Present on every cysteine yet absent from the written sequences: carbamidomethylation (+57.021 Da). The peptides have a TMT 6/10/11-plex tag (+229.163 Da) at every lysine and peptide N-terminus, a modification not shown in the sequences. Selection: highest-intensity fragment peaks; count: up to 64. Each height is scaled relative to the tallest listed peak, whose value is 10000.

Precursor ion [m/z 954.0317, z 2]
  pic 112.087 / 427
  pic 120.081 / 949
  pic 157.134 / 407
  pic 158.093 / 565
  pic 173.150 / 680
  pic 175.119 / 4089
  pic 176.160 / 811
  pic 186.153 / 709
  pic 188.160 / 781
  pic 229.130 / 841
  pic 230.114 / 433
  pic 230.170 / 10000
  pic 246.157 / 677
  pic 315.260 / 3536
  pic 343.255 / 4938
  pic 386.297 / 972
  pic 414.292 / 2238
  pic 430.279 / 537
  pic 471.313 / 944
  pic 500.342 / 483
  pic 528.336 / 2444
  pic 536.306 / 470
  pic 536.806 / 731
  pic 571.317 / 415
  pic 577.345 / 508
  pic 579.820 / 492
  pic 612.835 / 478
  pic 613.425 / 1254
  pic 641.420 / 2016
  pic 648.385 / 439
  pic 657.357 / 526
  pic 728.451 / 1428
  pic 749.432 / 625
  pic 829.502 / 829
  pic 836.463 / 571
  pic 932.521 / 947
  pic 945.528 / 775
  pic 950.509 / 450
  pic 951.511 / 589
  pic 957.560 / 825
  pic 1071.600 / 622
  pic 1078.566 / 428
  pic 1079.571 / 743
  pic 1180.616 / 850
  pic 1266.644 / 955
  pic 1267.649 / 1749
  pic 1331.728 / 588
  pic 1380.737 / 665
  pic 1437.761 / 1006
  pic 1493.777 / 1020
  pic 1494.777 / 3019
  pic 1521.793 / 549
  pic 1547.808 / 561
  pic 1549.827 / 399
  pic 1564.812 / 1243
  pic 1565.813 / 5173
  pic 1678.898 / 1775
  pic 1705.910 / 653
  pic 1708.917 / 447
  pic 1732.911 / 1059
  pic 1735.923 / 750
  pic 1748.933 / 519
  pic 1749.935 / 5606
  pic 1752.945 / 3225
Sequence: LAGGLSTQNSTAFAIAR (0.99)
Modified residues: only the fixed ones
Molecular formula: C80[13C]4H140N23[15N]O26
Mass error: +0.7 ppm
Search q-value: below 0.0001
Organism: Drosophila melanogaster
Residues whose order the peaks leave open: A14-I15
Peak identities:
imm(R-NH3)	112.087
imm(F)	120.081
y1-NH3	158.093
y1	175.119
y2-NH3	229.130
internal-TQ	230.114
tag ion	230.170
y2	246.157
a1	315.260
b1	343.255
a2	386.297
b2	414.292
y4	430.279
b3	471.313
a4	500.342
b4	528.336
y5	577.345
a5	613.425
b5	641.420
y6	648.385
b6	728.451
y7	749.432
b7	829.502
y8	836.463
prec-NH3++	945.528
y9	950.509
b8	957.560
b9	1071.600
y10	1078.566
y12	1266.644
y15	1493.777
y16	1564.812

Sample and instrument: The origin of the sample is Drosophila melanogaster. Recorded for this sample: extract: iPOND streptavidin pull-down of EdU-labelled nascent chromatin; multiplexed conditions: EdU pulse and thymidine chase replicates. The digest was prepared with trypsin. Peptide fragmentation: HCD.